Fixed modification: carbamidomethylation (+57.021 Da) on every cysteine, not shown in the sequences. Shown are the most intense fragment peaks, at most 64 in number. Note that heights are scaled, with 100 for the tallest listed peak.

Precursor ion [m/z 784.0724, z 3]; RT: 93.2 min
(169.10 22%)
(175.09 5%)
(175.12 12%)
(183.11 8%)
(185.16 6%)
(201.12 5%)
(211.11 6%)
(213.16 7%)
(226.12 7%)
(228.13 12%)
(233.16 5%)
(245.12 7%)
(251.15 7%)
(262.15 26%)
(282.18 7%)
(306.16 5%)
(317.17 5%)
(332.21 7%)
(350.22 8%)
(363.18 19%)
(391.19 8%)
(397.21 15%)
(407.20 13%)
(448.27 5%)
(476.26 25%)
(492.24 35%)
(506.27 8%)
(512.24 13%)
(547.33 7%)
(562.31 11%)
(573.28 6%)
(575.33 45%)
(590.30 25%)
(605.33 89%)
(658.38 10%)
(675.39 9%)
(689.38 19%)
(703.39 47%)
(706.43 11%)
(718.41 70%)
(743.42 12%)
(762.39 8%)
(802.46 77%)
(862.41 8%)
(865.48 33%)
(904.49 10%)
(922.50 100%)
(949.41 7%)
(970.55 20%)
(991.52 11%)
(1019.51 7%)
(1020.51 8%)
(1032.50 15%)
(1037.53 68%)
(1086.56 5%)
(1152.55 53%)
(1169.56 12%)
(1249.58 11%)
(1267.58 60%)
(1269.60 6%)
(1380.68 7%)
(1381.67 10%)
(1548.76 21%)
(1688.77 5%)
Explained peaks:
169.10  int. PA
175.12  y1
185.16  int. LV-CO
211.11  b2-NH3
213.16  int. LV
226.12  int. PQ
228.13  b2
245.12  y2-NH3
251.15  int. HL
262.15  y2
282.18  int. PAI
350.22  int. HLV
363.18  int. PQH
391.19  y3
397.21  int. PAID
476.26  int. PQHL
492.24  y4
512.24  int. PAIDD
562.31  a5
573.28  b5-NH3
575.33  int. PQHLV
590.30  b5
605.33  y5
675.39  a6
703.39  b6
718.41  y6
802.46  b7
865.48  y7
904.49  y8-H2O
922.50  y8
970.55  b9
1019.51  y9-H2O
1020.51  y9-NH3
1037.53  y9
1152.55  y10
1249.58  y11-H2O
1267.58  y11
1380.68  y12
1548.76  y14
Possible identities:
1. INPQHLVPAIDDN(deam)GFILTESR [0.99]
Modifications: deamidation on N13
Theoretical neutral mass: 2349.1965 Da
Explained intensity: 83%
Protein match: Uncharacterized protein (g.5341, A0A1B6EXA4)
Residues: 48-68
Neutral mass: 2349.195 Da
Order not shown by the fragments: I1-N2, P3-H5, P8-A9

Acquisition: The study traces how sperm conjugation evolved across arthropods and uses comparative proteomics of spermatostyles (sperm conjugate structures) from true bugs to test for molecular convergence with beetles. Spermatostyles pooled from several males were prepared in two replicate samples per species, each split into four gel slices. Sample conditions: organism: Cuerna striata; material: spermatostyles (pooled from several males); extract: SDS-PAGE gel slice, in-gel tryptic digest; fraction: gel slice 3. Proteolysis was carried out with trypsin. MS/MS acquired on Orbitrap Fusion Lumos.